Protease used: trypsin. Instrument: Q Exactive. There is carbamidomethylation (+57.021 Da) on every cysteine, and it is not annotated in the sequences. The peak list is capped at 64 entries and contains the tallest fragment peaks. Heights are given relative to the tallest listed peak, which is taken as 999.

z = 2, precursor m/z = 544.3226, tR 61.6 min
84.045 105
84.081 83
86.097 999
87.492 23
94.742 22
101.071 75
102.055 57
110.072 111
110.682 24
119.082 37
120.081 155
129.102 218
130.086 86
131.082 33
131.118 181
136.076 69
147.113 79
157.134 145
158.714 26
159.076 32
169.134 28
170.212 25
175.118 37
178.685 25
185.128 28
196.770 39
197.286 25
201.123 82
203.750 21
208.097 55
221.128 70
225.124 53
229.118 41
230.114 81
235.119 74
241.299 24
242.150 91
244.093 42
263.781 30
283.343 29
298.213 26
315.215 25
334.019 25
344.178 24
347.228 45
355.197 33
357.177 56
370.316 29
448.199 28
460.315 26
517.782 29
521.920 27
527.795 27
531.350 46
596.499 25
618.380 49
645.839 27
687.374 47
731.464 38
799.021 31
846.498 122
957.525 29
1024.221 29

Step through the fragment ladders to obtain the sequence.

Neutral precursor mass: 1086.631 Da, from m/z 544.3226 at charge 2+.

Reading from the C-terminal end, the y series starts at water plus a proton (19.018):
y1 147.113: +128.095 = K
y3 347.228: +200.115 = a mass that would fit L/I + S, or T + V
y4 460.315: +113.087 = L/I
y5 531.350: +71.035 = A
y6 618.380: +87.030 = S
y7 731.464: +113.084 = L/I
y8 846.498: +115.034 = D
The last y ion falls 241.14 short of MH+, which corresponds to a mass that would fit L/I + Q

b ladder, read from the N-terminal end, beginning with a proton (1.007):
b2 242.150: +241.143 = a mass that would fit L/I + Q
b3 357.177: +115.027 = D

The steps fix <241.143>DLSAL<200.115>K, where a mass stands for residues that they leave open. L stands for leucine or isoleucine, which have the same mass.

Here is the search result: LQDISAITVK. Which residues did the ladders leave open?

241.143 Da is LQ, whose residues add up to 241.143.
200.115 Da is TV, whose residues add up to 200.116.
Calculated mass 1086.628 Da; observed 1086.631 Da.

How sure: 99%
Matched peaks:
| m/z | ion |
|---|---|
| 84.045 | immonium Q-NH3 |
| 84.081 | immonium K-NH3 |
| 86.097 | immonium L/I |
| 101.071 | immonium Q |
| 129.102 | y(1)-H2O |
| 130.086 | y(1)-NH3 |
| 147.113 | y(1) |
| 225.124 | b(2)-NH3 |
| 242.150 | b(2) |
| 347.228 | y(3) |
| 357.177 | b(3) |
| 460.315 | y(4) |
| 531.350 | y(5) |
| 618.380 | y(6) |
| 731.464 | y(7) |
| 846.498 | y(8) |
| 957.525 | y(9)-NH3 |